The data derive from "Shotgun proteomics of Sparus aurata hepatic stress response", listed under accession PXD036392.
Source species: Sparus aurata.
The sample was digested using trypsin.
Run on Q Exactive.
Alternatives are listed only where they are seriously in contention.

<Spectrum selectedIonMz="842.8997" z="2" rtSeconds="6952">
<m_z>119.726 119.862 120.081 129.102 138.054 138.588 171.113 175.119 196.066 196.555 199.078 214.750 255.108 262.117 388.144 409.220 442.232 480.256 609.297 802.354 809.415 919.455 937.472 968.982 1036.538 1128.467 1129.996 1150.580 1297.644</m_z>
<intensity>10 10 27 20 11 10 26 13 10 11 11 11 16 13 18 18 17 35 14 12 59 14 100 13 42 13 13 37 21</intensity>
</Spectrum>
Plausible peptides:
- GSQDFNVQSLEASFR, 0.99
Theoretical neutral mass: 1683.7853 Da | Precursor error: -0.2 ppm | Share of listed intensity explained: 69% | Cleavages seen: 9 of 14 | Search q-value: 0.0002 | Protein match: Translocon-associated protein subunit alpha (LOC115583375, A0A671U6G3) | Position in protein: 113-127 | Residues whose order the peaks leave open: G1-D4, S9-L10, S13-F14
Fragment assignments: 120.081: imm F, 175.119: y(1), 255.108: b(3)-H2O, 262.117: FN internal, 388.144: b(4), 409.220: y(3), 480.256: y(4), 609.297: y(5), 809.415: y(7), 919.455: y(8)-H2O, 937.472: y(8), 1036.538: y(9), 1150.580: y(10), 1297.644: y(11)